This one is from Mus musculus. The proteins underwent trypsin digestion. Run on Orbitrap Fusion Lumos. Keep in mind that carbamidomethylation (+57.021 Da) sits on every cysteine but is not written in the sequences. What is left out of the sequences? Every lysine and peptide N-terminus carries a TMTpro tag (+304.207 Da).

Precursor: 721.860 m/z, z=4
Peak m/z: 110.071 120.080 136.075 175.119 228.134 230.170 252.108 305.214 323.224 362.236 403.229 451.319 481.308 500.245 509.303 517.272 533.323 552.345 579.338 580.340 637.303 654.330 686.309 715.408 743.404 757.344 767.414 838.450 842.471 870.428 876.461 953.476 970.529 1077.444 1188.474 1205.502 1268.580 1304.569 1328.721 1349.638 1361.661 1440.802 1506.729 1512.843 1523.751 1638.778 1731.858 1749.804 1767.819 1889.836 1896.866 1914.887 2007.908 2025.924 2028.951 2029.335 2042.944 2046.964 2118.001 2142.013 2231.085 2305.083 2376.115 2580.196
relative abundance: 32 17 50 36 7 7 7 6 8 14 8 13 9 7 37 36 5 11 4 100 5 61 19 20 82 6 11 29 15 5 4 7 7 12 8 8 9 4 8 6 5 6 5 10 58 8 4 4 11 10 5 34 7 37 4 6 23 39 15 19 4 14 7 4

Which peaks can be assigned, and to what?
* 175.119 = y1 +R
* 403.229 = y3 +LD
* 517.272 = y4 +N
* 654.330 = y5 +H
* 767.414 = y6 +L
* 838.450 = y7 +A
* 953.476 = y8 +D
* 1268.580 = y11 +DAE
* 1523.751 = y13 +VR
* 1638.778 = y14 +D
* 1767.819 = y15 +E
* 1914.887 = y16 +F
* 2042.944 = y17 +Q
* 2142.013 = y18 +V
* 2305.083 = y19 +Y
* 2376.115 = y20 +A
* 362.236 = b1 +G
* 509.303 = b2 +F
* 580.340 = b3 +A
* 743.404 = b4 +Y
* 842.471 = b5 +V
* 970.529 = b6 +Q
* 1361.661 = b9 +FED
* 1731.858 = b12 +VRD
* 2046.964 = b15 +AED
* 2118.001 = b16 +A
* 2231.085 = b17 +L
* 500.245 = y4-NH3
* 637.303 = y5-NH3
* 1506.729 = y13-NH3
* 1749.804 = y15-H2O
* 1896.866 = y16-H2O
* 2025.924 = y17-NH3
* 2028.951 = b15-H2O
* 481.308 = a2
* 552.345 = a3
* 715.408 = a4
* 228.134 = internal-VQ
* 252.108 = internal-HN
* 110.071 = H immonium
* 120.080 = F immonium
* 136.075 = Y immonium
* 305.214 = cleaved tag

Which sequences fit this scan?
GFAYVQFEDVRDAEDALHNLDR
Confidence: 0.99

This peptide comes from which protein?
Serine/arginine-rich splicing factor 10 (Srsf10, Q9R0U0), residues 52 to 73.

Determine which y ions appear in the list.
y1, y3, y4, y5, y6, y7, y8, y11, y13, y14, y15, y16, y17, y18, y19 and y20.

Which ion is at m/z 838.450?
m/z 838.450 represents y7, namely the last 7 residues (ALHNLDR), charge 1+.